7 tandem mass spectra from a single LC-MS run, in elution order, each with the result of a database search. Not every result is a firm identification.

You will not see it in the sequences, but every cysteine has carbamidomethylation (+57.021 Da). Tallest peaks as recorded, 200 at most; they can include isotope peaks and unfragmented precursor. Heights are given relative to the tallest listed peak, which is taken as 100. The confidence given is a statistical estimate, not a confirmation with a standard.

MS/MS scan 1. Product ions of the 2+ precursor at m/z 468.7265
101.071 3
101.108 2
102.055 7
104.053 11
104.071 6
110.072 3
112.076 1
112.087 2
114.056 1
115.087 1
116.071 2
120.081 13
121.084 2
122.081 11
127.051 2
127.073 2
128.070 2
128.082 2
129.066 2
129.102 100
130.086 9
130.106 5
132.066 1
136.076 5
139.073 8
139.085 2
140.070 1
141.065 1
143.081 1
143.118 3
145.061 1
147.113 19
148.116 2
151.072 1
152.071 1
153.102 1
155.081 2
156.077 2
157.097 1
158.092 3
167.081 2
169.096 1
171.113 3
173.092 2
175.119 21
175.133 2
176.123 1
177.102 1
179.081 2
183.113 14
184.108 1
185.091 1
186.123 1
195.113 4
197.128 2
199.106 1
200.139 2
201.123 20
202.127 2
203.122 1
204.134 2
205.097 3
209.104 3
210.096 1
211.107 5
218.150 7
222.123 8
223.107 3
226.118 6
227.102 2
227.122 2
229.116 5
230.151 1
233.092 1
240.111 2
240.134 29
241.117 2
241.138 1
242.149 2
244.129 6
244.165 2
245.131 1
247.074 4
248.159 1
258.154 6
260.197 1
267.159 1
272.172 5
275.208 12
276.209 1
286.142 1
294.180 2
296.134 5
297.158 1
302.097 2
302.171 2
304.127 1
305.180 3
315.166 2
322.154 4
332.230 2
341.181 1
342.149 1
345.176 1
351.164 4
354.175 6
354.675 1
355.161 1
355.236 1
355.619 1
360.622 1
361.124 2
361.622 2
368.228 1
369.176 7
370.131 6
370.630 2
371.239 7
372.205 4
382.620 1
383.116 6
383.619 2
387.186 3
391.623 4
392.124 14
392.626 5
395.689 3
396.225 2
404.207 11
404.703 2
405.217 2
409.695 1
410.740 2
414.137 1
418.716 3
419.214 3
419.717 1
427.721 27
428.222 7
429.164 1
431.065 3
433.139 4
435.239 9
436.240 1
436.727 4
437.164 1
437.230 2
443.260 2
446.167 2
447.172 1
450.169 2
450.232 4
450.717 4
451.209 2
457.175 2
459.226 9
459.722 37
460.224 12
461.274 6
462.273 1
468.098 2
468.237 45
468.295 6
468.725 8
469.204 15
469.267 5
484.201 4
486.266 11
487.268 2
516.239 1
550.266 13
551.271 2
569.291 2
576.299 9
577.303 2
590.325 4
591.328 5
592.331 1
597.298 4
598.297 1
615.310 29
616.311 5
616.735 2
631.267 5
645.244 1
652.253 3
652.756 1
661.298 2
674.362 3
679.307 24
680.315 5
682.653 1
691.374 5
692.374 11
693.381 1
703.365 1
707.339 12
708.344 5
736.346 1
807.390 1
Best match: EKEDIM[Oxidation]R
Estimated confidence: very high
Also possible: none
Backbone bonds with an ion: 6 of 6; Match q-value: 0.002
Fragment annotation: y1+ (175.119) | y2+ (322.154) | y3+ (435.239) | y4+ (550.266) | y5+ (679.307) | y6++ (404.207) | b3+ (387.186) | y1-NH3+ (158.092) | y2-CH4SO+ (258.154) | y3-CH4SO+ (371.239) | y4-CH4SO+ (486.266) | y5-CH4SO+ (615.310) | y5-H2O+ (661.298) | y6-CH4SO++ (372.205) | y6-NH3++ (395.689) | b2-H2O+ (240.134) | b2-NH3+ (241.117) | b3-H2O+ (369.176) | b4-H2O+ (484.201) | a1+ (102.055) | a2+ (230.151) | parent-CH4SO++ (436.727) | parent-H2O++ (459.722) | parent++ (468.725) | imm K (101.108) | imm M (104.053) | imm R-NH3 (112.087) | y1+ M+1 (176.123) | b2-H2O+ M+1 (241.138) | y3+ M+1 (436.240) | parent-CH4SO++ M+1 (437.230) | parent-H2O++ M+1 (460.224) | y4-CH4SO+ M+1 (487.268) | y4+ M+1 (551.271) | y5-CH4SO+ M+1 (616.311) | y5+ M+1 (680.315)

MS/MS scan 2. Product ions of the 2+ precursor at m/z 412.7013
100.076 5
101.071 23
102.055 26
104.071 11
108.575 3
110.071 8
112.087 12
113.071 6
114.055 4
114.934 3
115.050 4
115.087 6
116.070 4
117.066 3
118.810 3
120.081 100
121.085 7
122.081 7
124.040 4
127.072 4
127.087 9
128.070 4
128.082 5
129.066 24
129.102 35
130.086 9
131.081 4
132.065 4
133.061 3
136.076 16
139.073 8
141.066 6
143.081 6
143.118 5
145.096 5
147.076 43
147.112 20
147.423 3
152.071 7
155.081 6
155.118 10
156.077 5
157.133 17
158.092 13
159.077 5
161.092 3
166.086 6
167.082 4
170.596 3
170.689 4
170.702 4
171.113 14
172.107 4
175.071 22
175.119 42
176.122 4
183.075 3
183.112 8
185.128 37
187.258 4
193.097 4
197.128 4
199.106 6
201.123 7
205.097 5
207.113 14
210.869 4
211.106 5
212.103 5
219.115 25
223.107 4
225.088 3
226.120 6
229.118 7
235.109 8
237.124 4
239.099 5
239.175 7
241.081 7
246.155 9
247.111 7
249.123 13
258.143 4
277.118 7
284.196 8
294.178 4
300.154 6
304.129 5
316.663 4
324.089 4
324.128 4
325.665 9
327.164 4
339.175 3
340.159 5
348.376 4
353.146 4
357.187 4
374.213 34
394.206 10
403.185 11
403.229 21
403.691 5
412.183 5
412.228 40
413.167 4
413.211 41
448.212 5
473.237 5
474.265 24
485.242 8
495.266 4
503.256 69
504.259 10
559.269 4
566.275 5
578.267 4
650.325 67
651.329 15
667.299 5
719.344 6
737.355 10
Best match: SSFEQAR
Estimated confidence: high
Also possible: none
Backbone bonds with an ion: 6 of 6; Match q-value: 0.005
Fragment annotation: y1+ (175.119) | y2+ (246.155) | y3+ (374.213) | y4+ (503.256) | y5+ (650.325) | y5++ (325.665) | y6+ (737.355) | b2+ (175.071) | y1-NH3+ (158.092) | y3-NH3+ (357.187) | y4-H2O+ (485.242) | y5-H2O++ (316.663) | y6-H2O+ (719.344) | b3-H2O+ (304.129) | a2+ (147.076) | imm Q (101.071) | imm E (102.055) | imm R-NH3 (112.087) | imm F (120.081) | imm F M+1 (121.085) | y1+ M+1 (176.122) | y4+ M+1 (504.259) | y5+ M+1 (651.329)

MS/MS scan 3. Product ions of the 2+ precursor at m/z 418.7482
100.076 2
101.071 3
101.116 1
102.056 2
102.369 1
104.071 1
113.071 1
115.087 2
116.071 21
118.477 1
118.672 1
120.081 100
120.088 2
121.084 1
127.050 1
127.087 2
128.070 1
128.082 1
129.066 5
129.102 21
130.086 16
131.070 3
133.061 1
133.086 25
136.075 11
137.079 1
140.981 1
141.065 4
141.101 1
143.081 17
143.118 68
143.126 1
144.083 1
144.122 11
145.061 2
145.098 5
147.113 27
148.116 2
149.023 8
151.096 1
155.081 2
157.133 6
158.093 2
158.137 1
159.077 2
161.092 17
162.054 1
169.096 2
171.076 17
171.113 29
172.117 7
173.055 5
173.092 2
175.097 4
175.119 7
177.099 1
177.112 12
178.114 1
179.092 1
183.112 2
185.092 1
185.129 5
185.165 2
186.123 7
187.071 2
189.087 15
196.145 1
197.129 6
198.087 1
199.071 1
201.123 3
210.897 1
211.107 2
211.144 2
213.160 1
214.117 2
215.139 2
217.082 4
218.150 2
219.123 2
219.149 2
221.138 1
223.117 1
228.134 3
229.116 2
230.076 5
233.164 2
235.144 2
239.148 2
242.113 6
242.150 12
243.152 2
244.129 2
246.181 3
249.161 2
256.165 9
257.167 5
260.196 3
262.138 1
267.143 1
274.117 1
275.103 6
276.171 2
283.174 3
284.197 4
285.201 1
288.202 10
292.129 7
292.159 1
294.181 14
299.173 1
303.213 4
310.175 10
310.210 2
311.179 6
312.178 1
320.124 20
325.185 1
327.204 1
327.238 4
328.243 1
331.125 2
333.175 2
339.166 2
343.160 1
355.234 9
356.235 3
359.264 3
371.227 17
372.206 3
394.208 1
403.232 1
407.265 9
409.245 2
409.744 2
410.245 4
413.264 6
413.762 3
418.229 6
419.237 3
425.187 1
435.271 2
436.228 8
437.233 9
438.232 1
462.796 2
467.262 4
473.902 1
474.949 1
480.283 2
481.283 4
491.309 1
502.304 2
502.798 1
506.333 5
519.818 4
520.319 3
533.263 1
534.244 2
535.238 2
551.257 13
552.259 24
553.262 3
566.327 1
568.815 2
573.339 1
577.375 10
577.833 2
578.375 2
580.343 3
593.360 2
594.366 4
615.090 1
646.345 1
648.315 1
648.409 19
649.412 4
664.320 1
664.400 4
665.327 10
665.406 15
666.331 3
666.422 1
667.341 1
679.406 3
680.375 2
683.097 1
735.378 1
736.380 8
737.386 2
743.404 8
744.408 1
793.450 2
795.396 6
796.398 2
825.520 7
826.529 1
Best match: STAAVLFK
Estimated confidence: high
Also possible: none
Backbone bonds with an ion: 6 of 7; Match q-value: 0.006
Fragment annotation: y1+ (147.113) | y2+ (294.181) | y3+ (407.265) | y4+ (506.333) | y5+ (577.375) | y6+ (648.409) | b2+ (189.087) | y1-H2O+ (129.102) | y1-NH3+ (130.086) | y2-H2O+ (276.171) | b2-H2O+ (171.076) | b3-H2O+ (242.113) | a2+ (161.092) | parent-H2O++ (409.744) | AAV internal (242.150) | TAA internal (244.129) | AVL internal (284.197) | AAVL internal (355.234) | imm F (120.081) | imm F M+1 (121.084) | y1+ M+1 (148.116) | AAV internal M+1 (243.152) | AVL internal M+1 (285.201) | AAVL internal M+1 (356.235) | y5+ M+1 (578.375) | y6+ M+1 (649.412)

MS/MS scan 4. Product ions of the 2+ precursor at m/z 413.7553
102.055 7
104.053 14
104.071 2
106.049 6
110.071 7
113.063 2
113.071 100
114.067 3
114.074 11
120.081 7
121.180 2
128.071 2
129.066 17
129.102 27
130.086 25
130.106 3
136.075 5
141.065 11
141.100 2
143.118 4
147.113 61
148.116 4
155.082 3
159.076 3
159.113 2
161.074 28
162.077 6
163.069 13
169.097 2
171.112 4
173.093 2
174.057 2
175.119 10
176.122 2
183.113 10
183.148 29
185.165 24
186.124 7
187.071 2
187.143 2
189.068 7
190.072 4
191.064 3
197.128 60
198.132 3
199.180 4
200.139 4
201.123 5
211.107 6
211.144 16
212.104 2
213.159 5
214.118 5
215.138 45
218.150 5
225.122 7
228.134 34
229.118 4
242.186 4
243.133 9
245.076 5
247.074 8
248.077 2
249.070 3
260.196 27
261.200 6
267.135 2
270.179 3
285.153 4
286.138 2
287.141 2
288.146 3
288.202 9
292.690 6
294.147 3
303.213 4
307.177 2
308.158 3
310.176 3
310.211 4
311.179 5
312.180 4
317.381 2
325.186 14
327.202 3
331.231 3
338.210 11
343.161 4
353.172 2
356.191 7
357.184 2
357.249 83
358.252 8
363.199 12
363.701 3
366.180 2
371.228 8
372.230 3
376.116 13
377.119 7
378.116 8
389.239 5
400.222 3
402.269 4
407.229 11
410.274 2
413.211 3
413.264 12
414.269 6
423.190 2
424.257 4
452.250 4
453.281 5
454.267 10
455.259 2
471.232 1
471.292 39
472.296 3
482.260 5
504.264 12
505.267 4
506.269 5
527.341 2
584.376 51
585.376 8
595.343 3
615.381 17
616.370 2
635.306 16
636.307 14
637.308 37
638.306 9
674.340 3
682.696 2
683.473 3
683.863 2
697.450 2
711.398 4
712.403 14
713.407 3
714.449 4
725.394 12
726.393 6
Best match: EILNPIK
Estimated confidence: very high
Also possible: none
Backbone bonds with an ion: 5 of 6; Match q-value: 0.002
Fragment annotation: y1+ (147.113) | y2+ (260.196) | y3+ (357.249) | y4+ (471.292) | y5+ (584.376) | y5++ (292.690) | b2+ (243.133) | y1-H2O+ (129.102) | y1-NH3+ (130.086) | y2-H2O+ (242.186) | y4-H2O+ (453.281) | y4-NH3+ (454.267) | b2-H2O+ (225.122) | b3-H2O+ (338.210) | b4-H2O+ (452.250) | a1+ (102.055) | a2+ (215.138) | LNP internal (325.186) | y1-H2O+ M+1 (130.106) | y1+ M+1 (148.116) | y2+ M+1 (261.200) | y3+ M+1 (358.252) | y4+ M+1 (472.296) | y5+ M+1 (585.376)
Further peaks fit a co-eluting peptide: LVNVAAIK (2+, m/z 414.27): b2+ (213.159) | b3+ (327.202) | y3+ (331.231) | y4+ (402.269) | y6+ (615.381) | y7+ (714.449)

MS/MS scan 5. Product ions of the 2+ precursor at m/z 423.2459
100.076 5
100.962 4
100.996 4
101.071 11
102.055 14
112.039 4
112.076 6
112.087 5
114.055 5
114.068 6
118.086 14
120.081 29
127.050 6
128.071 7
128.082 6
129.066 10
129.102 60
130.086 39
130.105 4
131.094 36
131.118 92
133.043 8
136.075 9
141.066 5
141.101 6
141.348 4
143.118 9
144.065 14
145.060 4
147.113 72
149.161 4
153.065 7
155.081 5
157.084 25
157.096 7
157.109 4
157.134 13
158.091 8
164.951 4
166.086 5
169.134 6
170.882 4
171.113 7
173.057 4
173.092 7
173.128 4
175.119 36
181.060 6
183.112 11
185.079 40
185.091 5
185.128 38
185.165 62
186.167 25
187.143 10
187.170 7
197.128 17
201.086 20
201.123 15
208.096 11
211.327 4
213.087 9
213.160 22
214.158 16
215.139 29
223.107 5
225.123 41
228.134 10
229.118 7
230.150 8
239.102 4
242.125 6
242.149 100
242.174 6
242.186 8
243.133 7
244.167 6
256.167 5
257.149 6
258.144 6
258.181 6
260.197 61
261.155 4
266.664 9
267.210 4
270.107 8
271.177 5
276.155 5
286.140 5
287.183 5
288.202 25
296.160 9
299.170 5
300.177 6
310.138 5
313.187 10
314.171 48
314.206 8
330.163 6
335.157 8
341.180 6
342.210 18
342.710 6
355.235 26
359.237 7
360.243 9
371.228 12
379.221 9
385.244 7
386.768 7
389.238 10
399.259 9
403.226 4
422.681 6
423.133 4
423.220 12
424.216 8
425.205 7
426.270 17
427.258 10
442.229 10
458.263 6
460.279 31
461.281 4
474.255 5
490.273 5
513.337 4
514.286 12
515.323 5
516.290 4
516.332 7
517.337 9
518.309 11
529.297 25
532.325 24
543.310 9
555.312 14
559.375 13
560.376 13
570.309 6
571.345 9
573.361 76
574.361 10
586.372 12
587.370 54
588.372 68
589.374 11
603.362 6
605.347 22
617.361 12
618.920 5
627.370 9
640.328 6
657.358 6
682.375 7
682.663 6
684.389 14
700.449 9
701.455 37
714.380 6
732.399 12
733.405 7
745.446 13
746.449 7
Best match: no reliable match

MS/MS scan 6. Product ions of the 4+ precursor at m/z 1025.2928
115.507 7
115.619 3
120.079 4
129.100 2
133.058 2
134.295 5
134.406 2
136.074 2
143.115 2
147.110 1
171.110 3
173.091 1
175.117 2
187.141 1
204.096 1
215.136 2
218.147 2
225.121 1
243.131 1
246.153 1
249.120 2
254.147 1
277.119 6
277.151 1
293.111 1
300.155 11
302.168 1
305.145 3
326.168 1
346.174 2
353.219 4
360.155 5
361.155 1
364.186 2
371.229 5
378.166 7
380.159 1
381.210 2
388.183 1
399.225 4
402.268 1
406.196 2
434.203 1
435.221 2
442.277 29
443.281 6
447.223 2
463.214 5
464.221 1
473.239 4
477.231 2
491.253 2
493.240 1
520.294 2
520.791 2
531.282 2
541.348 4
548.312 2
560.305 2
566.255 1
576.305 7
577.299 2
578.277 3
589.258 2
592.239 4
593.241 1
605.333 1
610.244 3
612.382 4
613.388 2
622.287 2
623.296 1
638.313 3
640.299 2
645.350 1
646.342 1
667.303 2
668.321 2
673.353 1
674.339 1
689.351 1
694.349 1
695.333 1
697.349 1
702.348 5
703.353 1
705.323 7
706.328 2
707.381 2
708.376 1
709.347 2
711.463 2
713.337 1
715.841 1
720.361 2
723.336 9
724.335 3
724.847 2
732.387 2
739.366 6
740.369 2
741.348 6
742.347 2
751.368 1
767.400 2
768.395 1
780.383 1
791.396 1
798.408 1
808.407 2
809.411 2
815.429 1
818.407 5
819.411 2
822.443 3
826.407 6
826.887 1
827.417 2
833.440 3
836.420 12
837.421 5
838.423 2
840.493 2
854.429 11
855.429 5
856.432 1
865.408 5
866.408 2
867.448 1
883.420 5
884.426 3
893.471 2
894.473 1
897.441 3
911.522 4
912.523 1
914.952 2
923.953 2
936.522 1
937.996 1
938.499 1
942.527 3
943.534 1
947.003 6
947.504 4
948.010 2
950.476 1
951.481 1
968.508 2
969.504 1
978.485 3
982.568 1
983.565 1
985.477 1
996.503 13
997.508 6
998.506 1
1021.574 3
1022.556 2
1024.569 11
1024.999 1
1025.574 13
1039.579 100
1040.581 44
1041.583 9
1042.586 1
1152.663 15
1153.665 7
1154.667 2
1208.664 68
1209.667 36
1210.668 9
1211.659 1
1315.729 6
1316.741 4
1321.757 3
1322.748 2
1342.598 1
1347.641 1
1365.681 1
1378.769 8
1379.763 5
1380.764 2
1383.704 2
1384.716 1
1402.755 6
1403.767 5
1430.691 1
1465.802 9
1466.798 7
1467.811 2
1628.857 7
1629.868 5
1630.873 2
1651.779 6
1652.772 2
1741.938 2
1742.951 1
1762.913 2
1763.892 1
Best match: unknown

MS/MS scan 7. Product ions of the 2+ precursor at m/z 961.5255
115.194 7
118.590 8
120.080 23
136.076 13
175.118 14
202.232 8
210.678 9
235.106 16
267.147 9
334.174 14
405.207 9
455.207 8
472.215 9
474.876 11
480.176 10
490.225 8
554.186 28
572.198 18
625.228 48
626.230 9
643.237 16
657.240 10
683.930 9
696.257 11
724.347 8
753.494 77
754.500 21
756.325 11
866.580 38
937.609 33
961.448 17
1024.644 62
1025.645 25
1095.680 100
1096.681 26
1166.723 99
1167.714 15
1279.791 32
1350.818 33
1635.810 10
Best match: unassigned

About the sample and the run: Material from Marchantia polymorpha was analysed. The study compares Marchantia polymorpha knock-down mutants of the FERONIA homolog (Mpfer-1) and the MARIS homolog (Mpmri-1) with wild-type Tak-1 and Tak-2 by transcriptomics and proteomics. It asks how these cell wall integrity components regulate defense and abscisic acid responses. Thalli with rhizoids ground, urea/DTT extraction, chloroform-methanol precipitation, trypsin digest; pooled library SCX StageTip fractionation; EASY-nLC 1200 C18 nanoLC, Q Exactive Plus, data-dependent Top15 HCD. Conditions of this sample: run type: fraction series; material: thallus with rhizoids; pooled conditions: Tak-1, Tak-2, Mpfer-1, Mpmri-1; extract: strong cation exchange fractionation; fraction: SCX fraction 6. Protease for the digest: trypsin. These are HCD spectra acquired on Q Exactive Plus.